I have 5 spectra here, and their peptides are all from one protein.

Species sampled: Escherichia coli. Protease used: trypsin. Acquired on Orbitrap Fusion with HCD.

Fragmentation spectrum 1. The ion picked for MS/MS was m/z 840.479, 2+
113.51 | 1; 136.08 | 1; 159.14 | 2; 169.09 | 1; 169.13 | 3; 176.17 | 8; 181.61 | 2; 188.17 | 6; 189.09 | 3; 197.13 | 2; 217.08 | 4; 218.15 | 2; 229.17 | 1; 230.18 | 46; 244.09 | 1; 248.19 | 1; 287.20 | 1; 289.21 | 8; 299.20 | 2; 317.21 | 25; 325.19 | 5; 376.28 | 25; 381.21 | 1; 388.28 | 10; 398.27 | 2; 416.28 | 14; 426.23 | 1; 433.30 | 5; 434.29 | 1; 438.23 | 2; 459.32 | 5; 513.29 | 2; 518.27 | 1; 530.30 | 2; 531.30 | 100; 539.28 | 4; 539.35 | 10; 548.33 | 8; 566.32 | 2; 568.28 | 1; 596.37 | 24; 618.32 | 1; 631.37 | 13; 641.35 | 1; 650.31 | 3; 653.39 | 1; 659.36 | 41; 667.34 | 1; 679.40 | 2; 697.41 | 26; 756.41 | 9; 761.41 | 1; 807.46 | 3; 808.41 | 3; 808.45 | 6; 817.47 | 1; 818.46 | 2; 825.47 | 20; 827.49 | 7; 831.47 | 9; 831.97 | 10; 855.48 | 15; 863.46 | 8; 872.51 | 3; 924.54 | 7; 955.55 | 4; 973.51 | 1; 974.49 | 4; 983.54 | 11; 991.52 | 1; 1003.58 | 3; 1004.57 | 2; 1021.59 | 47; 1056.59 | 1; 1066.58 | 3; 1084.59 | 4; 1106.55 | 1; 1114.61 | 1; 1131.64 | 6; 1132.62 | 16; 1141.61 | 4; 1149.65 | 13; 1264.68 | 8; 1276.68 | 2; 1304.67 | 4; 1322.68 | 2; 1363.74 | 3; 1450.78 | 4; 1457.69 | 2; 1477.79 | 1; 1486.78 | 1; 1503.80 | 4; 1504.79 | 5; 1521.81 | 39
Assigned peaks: y1 +K(tmt) (376.28) | y2 +Y (539.35) | y3 +G (596.37) | y4 +T (697.41) | y5 +Q (825.47) | y6 +V (924.54) | y7 +P (1021.59) | y8 +Q (1149.65) | y9 +D (1264.68) | y10 +V (1363.74) | b1 +(tmt)-S (317.21) | b2 +V (416.28) | b3 +D (531.30) | b4 +Q (659.36) | b5 +P (756.41) | b6 +V (855.48) | b7 +Q (983.54) | b8 +T (1084.59) | b9 +G (1141.61) | b10 +Y (1304.67) | y4-H2O (679.40) | y5-H2O (807.46) | y5-NH3 (808.45) | y7-H2O (1003.58) | y7-NH3 (1004.57) | y8-H2O (1131.64) | y8-NH3 (1132.62) | y8-H2O^2 (566.32) | b2-H2O (398.27) | b3-H2O (513.29) | b4-H2O (641.35) | b8-H2O (1066.58) | a1 (289.21) | a2 (388.28) | a4 (631.37) | a6 (827.49) | a7 (955.55) | a8 (1056.59) | a10 (1276.68) | parent-H2O^2 (831.47) | parent-NH3^2 (831.97) | int(PV-CO) (169.13) | int(PV) (197.13) | int(DQ) (244.09) | int(QPV) (325.19) | int(PVQT) (426.23) | imm(Y) (136.08)
Sequences that fit:
- (tmt)-SVDQPVQTGYK(tmt) | 0.99

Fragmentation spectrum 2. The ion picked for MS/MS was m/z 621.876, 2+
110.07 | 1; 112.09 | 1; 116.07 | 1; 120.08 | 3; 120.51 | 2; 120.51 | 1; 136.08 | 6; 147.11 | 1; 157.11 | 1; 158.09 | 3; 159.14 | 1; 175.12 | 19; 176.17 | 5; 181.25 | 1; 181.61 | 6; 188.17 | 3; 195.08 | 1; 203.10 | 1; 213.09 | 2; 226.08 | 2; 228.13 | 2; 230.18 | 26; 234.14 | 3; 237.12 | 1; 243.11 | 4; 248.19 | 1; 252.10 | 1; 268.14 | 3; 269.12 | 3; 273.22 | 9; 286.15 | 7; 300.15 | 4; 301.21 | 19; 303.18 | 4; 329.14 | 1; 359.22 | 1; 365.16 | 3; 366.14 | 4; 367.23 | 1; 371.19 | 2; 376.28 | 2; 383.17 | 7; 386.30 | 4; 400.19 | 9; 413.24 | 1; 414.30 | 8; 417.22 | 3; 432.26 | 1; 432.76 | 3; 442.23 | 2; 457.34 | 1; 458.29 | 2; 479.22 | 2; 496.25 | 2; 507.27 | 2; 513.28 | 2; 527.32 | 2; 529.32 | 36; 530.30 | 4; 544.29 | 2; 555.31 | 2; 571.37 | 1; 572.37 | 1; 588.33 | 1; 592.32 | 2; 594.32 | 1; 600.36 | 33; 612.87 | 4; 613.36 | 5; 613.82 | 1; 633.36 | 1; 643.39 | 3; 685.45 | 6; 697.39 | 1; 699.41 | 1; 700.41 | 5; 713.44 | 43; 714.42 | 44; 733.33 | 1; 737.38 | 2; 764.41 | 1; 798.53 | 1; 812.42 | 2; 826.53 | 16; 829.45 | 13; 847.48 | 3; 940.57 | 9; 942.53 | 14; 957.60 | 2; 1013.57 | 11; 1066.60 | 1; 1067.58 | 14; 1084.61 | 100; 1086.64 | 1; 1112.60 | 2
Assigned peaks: y1 +R (175.12) | y2 +Q (303.18) | y3 +N (417.22) | y4 +I (530.30) | y5 +I (643.39) | y6 +A (714.42) | y7 +D (829.45) | y8 +I (942.53) | b4 (600.36) | b5 +I (713.44) | b6 +I (826.53) | b7 +N (940.57) | y1-H2O (157.11) | y1-NH3 (158.09) | y2-NH3 (286.15) | y3-NH3 (400.19) | y4-NH3 (513.28) | y6-NH3 (697.39) | y7-NH3 (812.42) | a6 (798.53) | parent-H2O^2 (612.87) | parent-NH3^2 (613.36) | int(IN) (228.13) | int(NQ) (243.11) | int(IDA) (300.15) | int(IDAI) (413.24) | imm(R-NH3) (112.09)
Sequences that fit:
- (tmt)-AIDAIINQR | 0.99

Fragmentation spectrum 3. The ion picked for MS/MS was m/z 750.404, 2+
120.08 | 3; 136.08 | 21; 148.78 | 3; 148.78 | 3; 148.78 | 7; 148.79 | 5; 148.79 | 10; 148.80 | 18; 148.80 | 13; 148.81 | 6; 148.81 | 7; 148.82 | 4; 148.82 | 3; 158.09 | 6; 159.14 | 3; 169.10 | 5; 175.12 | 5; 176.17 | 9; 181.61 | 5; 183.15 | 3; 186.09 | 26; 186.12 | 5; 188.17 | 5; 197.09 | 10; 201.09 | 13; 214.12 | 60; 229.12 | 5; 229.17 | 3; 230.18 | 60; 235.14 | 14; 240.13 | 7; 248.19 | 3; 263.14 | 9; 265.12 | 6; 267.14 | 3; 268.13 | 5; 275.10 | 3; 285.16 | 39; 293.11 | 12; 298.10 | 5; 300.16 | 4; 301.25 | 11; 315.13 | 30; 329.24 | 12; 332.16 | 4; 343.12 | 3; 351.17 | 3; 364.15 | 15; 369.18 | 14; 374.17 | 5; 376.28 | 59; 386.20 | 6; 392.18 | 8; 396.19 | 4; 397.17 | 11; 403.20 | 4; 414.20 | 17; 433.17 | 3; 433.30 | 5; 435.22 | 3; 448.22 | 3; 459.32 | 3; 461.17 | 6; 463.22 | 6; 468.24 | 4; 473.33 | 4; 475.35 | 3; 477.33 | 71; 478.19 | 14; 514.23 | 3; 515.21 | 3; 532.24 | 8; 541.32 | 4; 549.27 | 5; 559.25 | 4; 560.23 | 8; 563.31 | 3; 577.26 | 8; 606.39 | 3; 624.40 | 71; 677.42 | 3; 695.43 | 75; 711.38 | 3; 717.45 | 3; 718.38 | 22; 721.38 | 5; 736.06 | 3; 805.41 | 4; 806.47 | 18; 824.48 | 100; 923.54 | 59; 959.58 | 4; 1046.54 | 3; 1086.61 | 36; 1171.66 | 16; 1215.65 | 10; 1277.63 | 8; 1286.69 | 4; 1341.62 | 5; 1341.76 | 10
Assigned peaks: y1 +K(tmt) (376.28) | y2 +T (477.33) | y3 +F (624.40) | y4 +A (695.43) | y5 +E (824.48) | y6 +V (923.54) | y7 +Y (1086.61) | y8 +E (1215.65) | y9 +A (1286.69) | b2 +VN (214.12) | b3 +A (285.16) | b4 +E (414.20) | b5 +Y (577.26) | y2-H2O (459.32) | y3-H2O (606.39) | y4-H2O (677.42) | y5-H2O (806.47) | b2-NH3 (197.09) | b3-H2O (267.14) | b3-NH3 (268.13) | b4-H2O (396.19) | b4-NH3 (397.17) | b5-H2O (559.25) | b5-NH3 (560.23) | a2 (186.12) | a4 (386.20) | a5 (549.27) | int(NA-CO) (158.09) | int(NA) (186.09) | int(AE) (201.09) | int(VE) (229.12) | int(YV-CO) (235.14) | int(YV) (263.14) | int(EY-CO) (265.12) | int(EY-H2O) (275.10) | int(EY) (293.11) | int(VEA) (300.16) | int(NAE) (315.13) | int(AEY) (364.15) | int(EYV-H2O) (374.17) | int(EYV) (392.18) | int(AEYV) (463.22) | int(NAEY) (478.19) | imm(F) (120.08) | imm(Y) (136.08)
Sequences that fit:
- VNAEYVEAFTK(tmt) | 0.99

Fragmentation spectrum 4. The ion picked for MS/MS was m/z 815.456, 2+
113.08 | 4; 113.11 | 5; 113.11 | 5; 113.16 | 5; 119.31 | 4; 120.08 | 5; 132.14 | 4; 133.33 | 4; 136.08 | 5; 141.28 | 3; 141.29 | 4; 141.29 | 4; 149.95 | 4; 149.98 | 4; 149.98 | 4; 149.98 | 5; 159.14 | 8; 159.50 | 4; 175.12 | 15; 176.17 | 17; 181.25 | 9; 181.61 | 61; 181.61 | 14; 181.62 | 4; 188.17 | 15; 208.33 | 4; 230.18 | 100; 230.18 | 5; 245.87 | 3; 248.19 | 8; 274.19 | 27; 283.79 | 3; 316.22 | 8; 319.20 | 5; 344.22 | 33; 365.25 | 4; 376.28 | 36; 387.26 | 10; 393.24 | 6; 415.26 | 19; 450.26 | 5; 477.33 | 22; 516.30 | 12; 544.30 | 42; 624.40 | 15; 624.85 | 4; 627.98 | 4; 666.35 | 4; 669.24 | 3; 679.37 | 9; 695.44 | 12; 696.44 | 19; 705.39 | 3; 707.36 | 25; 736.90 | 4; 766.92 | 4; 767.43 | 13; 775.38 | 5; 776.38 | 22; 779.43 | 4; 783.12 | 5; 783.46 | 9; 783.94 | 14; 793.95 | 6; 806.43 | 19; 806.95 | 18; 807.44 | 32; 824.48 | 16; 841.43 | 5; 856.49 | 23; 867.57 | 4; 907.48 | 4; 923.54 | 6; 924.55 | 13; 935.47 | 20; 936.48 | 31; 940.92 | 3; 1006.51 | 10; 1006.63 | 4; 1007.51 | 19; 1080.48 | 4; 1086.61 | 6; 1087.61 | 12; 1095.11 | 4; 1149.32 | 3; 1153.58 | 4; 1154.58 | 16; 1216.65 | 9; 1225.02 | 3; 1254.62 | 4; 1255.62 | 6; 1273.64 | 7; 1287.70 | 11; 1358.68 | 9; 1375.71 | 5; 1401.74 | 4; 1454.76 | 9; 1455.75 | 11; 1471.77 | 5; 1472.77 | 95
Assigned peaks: y1 +K(tmt) (376.28) | y2 +T (477.33) | y3 +F (624.40) | y4 +A (695.44) | y5 +E (824.48) | y6 +V (923.54) | y7 +Y (1086.61) | b1 +(tmt)-N (344.22) | b2 +A (415.26) | b3 +E (544.30) | b4 +Y (707.36) | b5 +V (806.43) | b6 +E (935.47) | b7 +A (1006.51) | b8 +F (1153.58) | b9 +T (1254.62) | a1 (316.22) | a2 (387.26) | a3 (516.30) | a4 (679.37) | a6 (907.48) | parent-NH3^2 (806.95) | imm(F) (120.08) | imm(Y) (136.08) | b9 13C (1255.62)
Sequences that fit:
- (tmt)-NAEYVEAFTK(tmt) | 0.99

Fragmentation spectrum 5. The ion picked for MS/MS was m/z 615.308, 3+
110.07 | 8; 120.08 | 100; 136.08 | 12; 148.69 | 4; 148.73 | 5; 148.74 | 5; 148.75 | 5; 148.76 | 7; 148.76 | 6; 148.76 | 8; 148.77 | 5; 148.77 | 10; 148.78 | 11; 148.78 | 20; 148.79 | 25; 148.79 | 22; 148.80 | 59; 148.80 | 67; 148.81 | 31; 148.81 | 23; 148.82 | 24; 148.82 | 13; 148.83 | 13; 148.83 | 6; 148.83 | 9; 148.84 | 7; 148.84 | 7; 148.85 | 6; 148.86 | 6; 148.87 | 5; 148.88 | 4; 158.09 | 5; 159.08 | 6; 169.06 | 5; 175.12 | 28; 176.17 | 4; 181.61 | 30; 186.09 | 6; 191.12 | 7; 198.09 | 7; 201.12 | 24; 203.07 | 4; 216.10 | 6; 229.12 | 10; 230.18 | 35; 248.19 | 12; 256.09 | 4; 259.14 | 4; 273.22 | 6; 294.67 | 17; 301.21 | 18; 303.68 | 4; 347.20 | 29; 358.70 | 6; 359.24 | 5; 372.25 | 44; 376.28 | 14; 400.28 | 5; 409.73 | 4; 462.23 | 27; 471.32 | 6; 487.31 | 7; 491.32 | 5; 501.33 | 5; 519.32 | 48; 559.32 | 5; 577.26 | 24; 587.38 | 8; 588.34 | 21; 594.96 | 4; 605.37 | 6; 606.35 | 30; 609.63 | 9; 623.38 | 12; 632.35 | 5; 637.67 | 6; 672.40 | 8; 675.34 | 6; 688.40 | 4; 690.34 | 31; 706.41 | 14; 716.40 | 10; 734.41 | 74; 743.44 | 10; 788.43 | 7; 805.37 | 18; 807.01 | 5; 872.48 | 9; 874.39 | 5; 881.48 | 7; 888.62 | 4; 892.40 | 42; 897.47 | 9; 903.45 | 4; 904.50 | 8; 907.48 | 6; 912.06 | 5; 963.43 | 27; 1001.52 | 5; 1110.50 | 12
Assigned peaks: y1 +R (175.12) | y3 +AT (347.20) | y4 +D (462.23) | y5 +D (577.26) | y6 +L (690.34) | y7 +D (805.37) | y8 +S (892.40) | y9 +A (963.43) | y10 +F (1110.50) | b5 (734.41) | b6 +F (881.48) | y1-NH3 (158.09) | y2-NH3 (259.14) | y8-H2O (874.39) | b5-H2O (716.40) | parent-NH3^3 (609.63) | int(AS) (159.08) | int(SQ-H2O) (198.09) | int(DL-CO) (201.12) | int(SD) (203.07) | int(SQ) (216.10) | int(DL) (229.12) | imm(F) (120.08)
Sequences that fit:
- (tmt)-AAFSQFASDLDDATR | 0.99

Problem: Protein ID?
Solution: ATP synthase subunit alpha (atpA, P0ABB2).

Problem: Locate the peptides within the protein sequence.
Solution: SVDQPVQTGYK (141-151), AIDAIINQR (179-187), VNAEYVEAFTK (304-314), NAEYVEAFTK (305-314), AAFSQFASDLDDATR (404-418).

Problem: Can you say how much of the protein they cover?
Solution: Of 513 residues, they cover 46 (9%).